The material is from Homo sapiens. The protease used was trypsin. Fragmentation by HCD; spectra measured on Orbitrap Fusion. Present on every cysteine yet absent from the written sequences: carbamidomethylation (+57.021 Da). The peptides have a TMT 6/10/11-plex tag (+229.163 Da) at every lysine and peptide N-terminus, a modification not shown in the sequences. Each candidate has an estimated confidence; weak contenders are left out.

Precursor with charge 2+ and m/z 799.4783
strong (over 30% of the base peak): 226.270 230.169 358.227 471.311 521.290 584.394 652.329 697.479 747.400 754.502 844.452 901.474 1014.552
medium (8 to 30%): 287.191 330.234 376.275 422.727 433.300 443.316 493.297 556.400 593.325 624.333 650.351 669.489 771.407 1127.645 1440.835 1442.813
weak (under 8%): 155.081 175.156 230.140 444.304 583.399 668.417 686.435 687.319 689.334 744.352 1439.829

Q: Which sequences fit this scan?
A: GALLLGPPGCGK [very high]

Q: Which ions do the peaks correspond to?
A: b2 = 358.23; b3 = 471.31; b4 = 584.39; y7 = 901.47; cleaved tag = 230.17; y6 = 844.45; y5 = 747.40; b5 = 697.48; y8 = 1014.55; b6 = 754.50; a2 = 330.23; a3 = 443.32; y2 = 433.30; y1 = 376.28; a4 = 556.40; b1 = 287.19; y6 2+ = 422.73; y9 = 1127.65; y4 = 650.35; y3 = 593.33; a5 = 669.49; internal-GP = 155.08

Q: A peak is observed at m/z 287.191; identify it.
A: At m/z 287.191 the ion is b1, which denotes the first residue (G), charge 1+.